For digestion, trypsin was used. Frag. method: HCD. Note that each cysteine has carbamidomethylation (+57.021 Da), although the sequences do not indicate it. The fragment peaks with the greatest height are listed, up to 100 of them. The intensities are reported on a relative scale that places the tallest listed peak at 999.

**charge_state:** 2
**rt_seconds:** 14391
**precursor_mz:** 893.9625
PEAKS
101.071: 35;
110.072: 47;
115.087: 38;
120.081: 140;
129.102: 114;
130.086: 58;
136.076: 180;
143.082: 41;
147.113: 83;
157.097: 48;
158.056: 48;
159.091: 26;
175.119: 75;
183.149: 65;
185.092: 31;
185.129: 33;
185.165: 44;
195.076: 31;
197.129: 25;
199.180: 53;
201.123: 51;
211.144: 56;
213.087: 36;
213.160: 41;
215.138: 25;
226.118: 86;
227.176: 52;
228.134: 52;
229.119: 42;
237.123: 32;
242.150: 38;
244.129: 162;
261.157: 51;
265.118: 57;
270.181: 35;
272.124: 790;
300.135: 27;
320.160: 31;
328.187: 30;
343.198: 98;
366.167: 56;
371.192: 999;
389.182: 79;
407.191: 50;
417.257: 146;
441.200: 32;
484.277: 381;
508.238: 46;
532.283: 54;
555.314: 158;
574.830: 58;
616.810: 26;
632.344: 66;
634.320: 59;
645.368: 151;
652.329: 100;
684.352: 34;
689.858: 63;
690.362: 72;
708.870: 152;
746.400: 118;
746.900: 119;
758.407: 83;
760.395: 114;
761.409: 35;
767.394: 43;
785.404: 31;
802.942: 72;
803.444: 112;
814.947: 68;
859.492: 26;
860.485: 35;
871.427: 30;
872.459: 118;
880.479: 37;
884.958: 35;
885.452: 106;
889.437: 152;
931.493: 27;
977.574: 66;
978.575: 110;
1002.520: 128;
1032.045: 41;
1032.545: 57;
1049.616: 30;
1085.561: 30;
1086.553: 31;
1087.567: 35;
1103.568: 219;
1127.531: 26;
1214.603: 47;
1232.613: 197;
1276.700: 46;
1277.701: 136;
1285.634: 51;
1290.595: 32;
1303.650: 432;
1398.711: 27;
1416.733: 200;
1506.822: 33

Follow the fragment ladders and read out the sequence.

The precursor appears at m/z 893.9625 with charge 2+; its neutral mass is 1785.910 Da.

y ions in order from the C-terminus, measured from water plus a proton (19.018):
y1 147.113: +128.095 = K
y2 261.157: +114.044 = N
y3 417.257: +156.100 = R
y4 532.283: +115.026 = D
y5 645.368: +113.085 = L/I
y6 760.395: +115.027 = D
y7 889.437: +129.042 = E
y8 1002.520: +113.083 = L/I
y9 1103.568: +101.048 = T
y10 1232.613: +129.045 = E
y11 1303.650: +71.037 = A
y12 1416.733: +113.083 = L/I
From the final y ion to the whole peptide (MH+): 370.18 = residues left unassigned

b ions read from the N-terminal end; the starting point is a proton (1.007):
b2 272.124: +271.117 = a gap, perhaps D + R
b3 371.192: +99.068 = V
b4 484.277: +113.085 = L/I
b5 555.314: +71.037 = A
b6 684.352: +129.038 = E
b7 785.404: +101.052 = T

Reading, N- to C-terminus: (271.117 Da)VLAETLEDLDRNK (unresolved stretches are given as masses). Any L could be I.

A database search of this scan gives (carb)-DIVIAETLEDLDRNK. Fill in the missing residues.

- (carb)-DI: calculated 271.117, observed 271.117
Its calculated mass is 1785.911 Da, and the precursor gives 1785.910.

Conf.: secure
Peak assignments: 147.113 y1+, 261.157 y2+, 417.257 y3+, 532.283 y4+, 645.368 y5+, 760.395 y6+, 889.437 y7+, 1002.520 y8+, 1103.568 y9+, 1232.613 y10+, 616.810 y10++, 1303.650 y11+, 652.329 y11++, 1416.733 y12+, 708.870 y12++, 758.407 y13++, 814.947 y14++, 272.124 b2+, 371.192 b3+, 484.277 b4+, 555.314 b5+, 684.352 b6+, 785.404 b7+, 129.102 y1-H2O+, 130.086 y1-NH3+, 871.427 y7-H2O+, 1085.561 y9-H2O+, 1086.553 y9-NH3+, 1214.603 y10-H2O+, 1285.634 y11-H2O+, 1398.711 y12-H2O+, 767.394 b7-H2O+, 880.479 b8-H2O+, 244.129 a2+, 343.198 a3+, 884.958 prec-H2O++, 885.452 prec-NH3++, 185.129 int. IA, 185.165 int. IV-CO, 197.129 int. TL-H2O, 201.123 int. DL-CO, 213.160 int. IV, 215.138 int. TL, 229.119 int. DL